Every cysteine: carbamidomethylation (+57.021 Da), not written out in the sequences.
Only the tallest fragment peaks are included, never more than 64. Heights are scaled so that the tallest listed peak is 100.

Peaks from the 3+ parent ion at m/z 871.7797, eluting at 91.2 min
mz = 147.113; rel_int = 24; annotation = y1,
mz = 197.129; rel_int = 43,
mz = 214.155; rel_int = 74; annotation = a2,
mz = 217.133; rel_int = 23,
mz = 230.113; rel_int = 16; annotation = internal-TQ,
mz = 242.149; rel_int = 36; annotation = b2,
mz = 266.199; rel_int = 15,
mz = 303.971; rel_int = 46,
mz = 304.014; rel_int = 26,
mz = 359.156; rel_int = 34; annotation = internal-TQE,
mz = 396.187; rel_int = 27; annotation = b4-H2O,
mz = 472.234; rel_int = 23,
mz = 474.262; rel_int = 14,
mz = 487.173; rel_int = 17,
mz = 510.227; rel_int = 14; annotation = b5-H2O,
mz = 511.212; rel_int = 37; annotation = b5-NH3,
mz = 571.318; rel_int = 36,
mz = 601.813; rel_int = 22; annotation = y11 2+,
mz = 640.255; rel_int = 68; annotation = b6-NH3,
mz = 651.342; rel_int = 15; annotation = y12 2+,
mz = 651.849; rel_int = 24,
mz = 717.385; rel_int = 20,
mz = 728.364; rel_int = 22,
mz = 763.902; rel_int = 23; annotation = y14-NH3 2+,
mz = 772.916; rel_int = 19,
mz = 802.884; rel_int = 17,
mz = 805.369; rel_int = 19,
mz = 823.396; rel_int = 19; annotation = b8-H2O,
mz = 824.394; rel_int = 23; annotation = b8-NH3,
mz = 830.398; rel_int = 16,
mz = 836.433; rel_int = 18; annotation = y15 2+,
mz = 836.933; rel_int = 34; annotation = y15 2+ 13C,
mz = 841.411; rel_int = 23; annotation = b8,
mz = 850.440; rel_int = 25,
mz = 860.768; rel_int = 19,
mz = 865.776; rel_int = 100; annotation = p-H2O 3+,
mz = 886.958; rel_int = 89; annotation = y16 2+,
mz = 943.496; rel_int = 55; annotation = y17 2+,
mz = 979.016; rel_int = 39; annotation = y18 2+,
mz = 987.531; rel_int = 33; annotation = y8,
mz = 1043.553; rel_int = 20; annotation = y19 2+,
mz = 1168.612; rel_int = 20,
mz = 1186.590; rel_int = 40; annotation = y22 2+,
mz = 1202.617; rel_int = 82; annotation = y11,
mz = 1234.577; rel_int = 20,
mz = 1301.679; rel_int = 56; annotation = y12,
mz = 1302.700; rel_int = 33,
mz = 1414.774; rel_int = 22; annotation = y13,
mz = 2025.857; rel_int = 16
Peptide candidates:
- QLGDNEAITQEIVGSAHLENYALK (90%)
Chemical formula: C113H181N31O40; Error: +3.5 ppm; Intensity explained: 67%; Bonds covered: 11 of 23; Protein match: Vacuolar protein sorting-associated protein VTA1 homolog (VTA1, Q32L63); Position in protein: 73-96; Species: Bos taurus; Precursor neutral mass: 2612.317 Da

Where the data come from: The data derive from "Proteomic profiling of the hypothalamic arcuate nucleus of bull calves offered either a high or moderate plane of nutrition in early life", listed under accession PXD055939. Sampled organism(s): Bos taurus. Recorded for this sample: material: hypothalamic arcuate nucleus. The protease here was trypsin. The spectra come from Q Exactive HF, and fragmentation was by HCD.